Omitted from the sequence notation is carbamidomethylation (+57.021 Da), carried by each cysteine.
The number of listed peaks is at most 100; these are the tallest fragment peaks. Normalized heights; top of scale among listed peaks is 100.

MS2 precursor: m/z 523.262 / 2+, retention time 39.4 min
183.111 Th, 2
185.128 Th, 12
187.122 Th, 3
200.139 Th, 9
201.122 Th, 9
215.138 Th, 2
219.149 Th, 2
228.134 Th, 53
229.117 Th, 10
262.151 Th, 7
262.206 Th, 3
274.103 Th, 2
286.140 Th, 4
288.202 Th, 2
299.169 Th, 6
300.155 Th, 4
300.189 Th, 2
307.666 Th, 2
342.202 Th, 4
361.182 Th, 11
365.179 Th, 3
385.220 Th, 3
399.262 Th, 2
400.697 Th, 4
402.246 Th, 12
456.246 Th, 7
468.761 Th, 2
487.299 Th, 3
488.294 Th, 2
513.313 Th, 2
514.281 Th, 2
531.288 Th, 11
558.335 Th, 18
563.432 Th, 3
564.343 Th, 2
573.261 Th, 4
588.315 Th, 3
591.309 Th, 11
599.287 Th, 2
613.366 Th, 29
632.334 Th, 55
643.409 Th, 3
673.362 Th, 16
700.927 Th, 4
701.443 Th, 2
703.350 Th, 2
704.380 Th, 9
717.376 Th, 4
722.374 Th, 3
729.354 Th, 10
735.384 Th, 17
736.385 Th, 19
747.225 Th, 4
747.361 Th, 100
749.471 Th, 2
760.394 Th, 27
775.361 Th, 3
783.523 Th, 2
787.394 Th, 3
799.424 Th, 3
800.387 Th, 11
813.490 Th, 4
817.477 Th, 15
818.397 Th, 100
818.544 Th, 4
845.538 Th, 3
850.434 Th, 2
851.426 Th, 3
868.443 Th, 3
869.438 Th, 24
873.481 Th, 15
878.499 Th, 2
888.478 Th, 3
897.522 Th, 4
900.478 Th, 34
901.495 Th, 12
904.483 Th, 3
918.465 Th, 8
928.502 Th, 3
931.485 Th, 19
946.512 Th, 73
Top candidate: [Carbamyl]-ALADTENLR
Match probability: 90%
PTMs: carbamylation on the N-terminus | Share of listed intensity explained: 46% | Residues whose order the peaks leave open: L8-R9
Annotated peaks:
* 185.128 = LA internal
* 200.139 = a2
* 228.134 = b2
* 288.202 = y2
* 299.169 = b3
* 300.155 = LAD internal
* 307.666 = y5-H2O(2+)
* 365.179 = y6-H2O(2+)
* 385.220 = y3-NH3
* 400.697 = y7-H2O(2+)
* 402.246 = y3
* 531.288 = y4
* 632.334 = y5
* 729.354 = y6-H2O
* 747.361 = y6
* 800.387 = y7-H2O
* 818.397 = y7
* 931.485 = y8

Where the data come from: Organism: Homo sapiens. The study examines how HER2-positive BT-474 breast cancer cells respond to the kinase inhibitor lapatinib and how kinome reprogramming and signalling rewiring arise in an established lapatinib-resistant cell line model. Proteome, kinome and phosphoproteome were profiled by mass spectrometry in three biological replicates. Proteins were cut into peptides with trypsin. Acquired with HCD fragmentation.